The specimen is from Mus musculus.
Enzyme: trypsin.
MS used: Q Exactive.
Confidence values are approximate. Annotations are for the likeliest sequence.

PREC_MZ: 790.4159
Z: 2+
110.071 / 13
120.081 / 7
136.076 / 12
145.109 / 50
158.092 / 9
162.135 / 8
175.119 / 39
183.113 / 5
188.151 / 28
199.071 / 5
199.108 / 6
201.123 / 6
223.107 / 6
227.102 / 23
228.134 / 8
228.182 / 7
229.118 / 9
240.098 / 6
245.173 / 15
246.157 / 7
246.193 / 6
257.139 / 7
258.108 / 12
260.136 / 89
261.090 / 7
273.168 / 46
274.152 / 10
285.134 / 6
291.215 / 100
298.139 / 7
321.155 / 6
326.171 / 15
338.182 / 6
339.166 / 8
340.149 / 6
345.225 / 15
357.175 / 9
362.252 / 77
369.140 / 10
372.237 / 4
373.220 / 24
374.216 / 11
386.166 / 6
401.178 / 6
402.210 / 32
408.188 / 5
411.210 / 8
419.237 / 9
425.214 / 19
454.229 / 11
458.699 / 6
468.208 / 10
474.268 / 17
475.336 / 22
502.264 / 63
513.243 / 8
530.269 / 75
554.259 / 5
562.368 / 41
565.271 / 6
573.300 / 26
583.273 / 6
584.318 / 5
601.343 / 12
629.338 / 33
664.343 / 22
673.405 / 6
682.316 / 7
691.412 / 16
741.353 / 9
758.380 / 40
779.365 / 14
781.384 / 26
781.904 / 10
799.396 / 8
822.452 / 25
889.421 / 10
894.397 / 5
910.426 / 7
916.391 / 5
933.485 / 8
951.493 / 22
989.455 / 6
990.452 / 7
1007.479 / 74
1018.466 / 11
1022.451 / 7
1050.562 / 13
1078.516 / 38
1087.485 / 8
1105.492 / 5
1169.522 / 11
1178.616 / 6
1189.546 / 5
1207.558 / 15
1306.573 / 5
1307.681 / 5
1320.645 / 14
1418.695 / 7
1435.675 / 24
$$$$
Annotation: 291.215 is y1, 362.252 is y2, 475.336 is y3, 562.368 is y4, 691.412 is y5, 822.452 is y6, 951.493 is y7, 1050.562 is y8, 1178.616 is y9, 273.168 is b1, 402.210 is b2, 530.269 is b3, 629.338 is b4, 758.380 is b5, 889.421 is b6, 1018.466 is b7, 1105.492 is b8, 345.225 is y2-NH3, 673.405 is y5-H2O, 933.485 is y7-H2O, 513.243 is b3-NH3, 741.353 is b5-NH3, 1087.485 is b8-H2O, 245.173 is a1, 374.216 is a2, 601.343 is a4, 781.904 is precursor-NH3++, 339.166 is internal-EQV-H2O, 357.175 is internal-EQV, 145.109 is intact tag
Best match: (itraq4)-QEQVEMESLAK(itraq4) (0.99)
Molecular formula: C61[13C]6H114N16[15N]2O23S
Calculated monoisotopic mass: 1578.8167 Da
Precursor mass error: +0.4 ppm
Share of listed intensity explained: 44%
Bond coverage: 10 of 10
Observed mass: 1578.817 Da
Order taken from the database: none